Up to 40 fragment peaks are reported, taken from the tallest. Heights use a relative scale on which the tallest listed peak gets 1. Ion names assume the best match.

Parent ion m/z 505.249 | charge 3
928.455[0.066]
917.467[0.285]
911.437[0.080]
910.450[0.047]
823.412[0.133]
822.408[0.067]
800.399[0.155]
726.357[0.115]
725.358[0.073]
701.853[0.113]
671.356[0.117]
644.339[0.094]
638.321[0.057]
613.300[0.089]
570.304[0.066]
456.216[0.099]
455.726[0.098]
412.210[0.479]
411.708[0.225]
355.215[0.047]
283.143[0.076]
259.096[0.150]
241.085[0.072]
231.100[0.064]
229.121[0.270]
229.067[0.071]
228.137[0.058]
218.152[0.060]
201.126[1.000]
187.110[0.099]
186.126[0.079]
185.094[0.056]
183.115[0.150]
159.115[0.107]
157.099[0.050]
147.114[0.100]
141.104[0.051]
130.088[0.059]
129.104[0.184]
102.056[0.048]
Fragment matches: 201.13 is a2 | 229.12 is b2 | 129.10 is y1-H2O | 800.40 is y7 | 259.10 is int. EE | 671.36 is y6 | 147.11 is y1 | 456.22 is y8-NH3++ | 455.73 is y8-H2O++ | 911.44 is y8-NH3 | 241.09 is int. EE-H2O | 570.30 is y5 | 928.46 is y8 | 231.10 is int. ET | 218.15 is y2 | 130.09 is y1-NH3 | 228.14 is int. VQ | 102.06 is imm(E) | 910.45 is y8-H2O | 355.22 is y3
Best match: DLEEVQETNTHAK
ID confidence: 99%
Other contenders: -
Monoisotopic mass: 1512.7056 Da
Matched intensity: 53%
Bond coverage: 8 of 12
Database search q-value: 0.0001
Stretches of unproven order: D1-L2, E3-V5, N9-T10

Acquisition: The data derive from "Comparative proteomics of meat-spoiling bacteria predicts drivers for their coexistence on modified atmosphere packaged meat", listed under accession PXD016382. Recorded for this sample: material: bacterial cells; medium: meat simulation medium; time: exponential growth phase. The protein sample was treated with trypsin for digestion. Precursors were fragmented using HCD; instrument: Q Exactive HF-X.